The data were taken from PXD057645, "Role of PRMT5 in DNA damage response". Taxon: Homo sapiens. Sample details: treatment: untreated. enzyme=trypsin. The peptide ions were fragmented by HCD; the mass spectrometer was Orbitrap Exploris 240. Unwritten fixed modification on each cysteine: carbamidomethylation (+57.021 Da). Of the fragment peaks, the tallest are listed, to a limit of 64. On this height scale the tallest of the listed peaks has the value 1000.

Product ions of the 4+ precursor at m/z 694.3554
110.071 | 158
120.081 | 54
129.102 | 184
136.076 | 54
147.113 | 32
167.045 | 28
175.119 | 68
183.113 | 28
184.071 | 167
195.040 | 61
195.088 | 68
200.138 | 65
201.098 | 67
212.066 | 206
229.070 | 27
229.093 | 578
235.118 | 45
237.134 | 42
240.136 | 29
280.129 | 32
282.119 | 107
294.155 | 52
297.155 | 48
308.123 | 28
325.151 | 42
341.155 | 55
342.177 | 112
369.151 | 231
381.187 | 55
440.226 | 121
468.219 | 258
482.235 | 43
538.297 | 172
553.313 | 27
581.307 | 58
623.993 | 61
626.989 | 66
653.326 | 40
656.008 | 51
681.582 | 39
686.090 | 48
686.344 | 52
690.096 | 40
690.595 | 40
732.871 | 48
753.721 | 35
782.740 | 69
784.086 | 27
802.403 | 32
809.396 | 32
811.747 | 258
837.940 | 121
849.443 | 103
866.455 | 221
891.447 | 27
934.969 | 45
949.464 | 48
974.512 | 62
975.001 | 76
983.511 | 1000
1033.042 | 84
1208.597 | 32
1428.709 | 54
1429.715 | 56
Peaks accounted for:
983.511	y17^2
229.093	b2
811.747	y22^3
369.151	internal-SSGH
866.455	y15^2
212.066	b2-NH3
538.297	y4
110.071	Imm-H
837.940	y14^2
342.177	b3
282.119	internal-SGH
849.443	y23^3
1033.042	y18^2
975.001	y17-NH3^2
782.740	y21^3
195.088	internal-GH
175.119	y1
201.098	a2
974.512	y17-H2O^2
381.187	internal-SGHV
136.076	Imm-Y
294.155	internal-GHV
656.008	y17^3
732.871	y12^2
235.118	internal-PH
325.151	b3-NH3
237.134	internal-HV
653.326	y5
690.096	parent-NH3^4
753.721	y20^3
809.396	b8
1208.597	y22-NH3^2
Plausible peptides:
1. NNISSGHVPHGPLTRPSEQLDYLSR	99%
Modifications: none
Precursor error: +1.0 ppm
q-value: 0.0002
Protein match: Double-stranded RNA-binding protein Staufen homolog 1 (STAU1, O95793)
Protein's organism: Homo sapiens
Observed mass: 2773.392 Da